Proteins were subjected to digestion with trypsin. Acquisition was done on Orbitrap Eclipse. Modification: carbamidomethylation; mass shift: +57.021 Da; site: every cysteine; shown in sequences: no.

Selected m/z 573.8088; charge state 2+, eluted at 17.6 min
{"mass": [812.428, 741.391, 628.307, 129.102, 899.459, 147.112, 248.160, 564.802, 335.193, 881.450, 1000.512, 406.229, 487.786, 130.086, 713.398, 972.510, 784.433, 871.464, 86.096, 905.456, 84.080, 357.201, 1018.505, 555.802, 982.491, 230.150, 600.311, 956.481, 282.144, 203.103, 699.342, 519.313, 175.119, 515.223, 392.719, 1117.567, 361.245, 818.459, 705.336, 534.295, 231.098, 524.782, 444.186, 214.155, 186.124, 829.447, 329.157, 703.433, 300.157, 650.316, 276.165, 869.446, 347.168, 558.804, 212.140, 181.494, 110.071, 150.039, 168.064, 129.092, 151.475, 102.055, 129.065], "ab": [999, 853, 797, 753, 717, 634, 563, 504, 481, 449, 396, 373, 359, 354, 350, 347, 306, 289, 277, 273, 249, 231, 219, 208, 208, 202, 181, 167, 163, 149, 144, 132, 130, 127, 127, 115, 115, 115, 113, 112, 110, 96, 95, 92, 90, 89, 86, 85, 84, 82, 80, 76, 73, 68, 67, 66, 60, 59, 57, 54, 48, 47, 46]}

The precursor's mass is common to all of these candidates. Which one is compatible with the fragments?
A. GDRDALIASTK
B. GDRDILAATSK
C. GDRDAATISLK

Option A. Series b and y, matched ions: 16 for A, 11 for B and 8 for C.

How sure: 0.99
Peak annotations:
84.08 → K-NH3 immonium
86.10 → L/I immonium
129.10 → y1-H2O
130.09 → y1-NH3
147.11 → y1
230.15 → y2-H2O
248.16 → y2
300.16 → int. DAL
329.16 → b3
335.19 → y3
406.23 → y4
444.19 → b4
487.79 → y9 2+
515.22 → b5
519.31 → y5
564.80 → p-H2O 2+
600.31 → a6
628.31 → b6
703.43 → y7
713.40 → a7
741.39 → b7
784.43 → a8
812.43 → b8
818.46 → y8
871.46 → a9
881.45 → b9-H2O
899.46 → b9
972.51 → a10
982.49 → b10-H2O
1000.51 → b10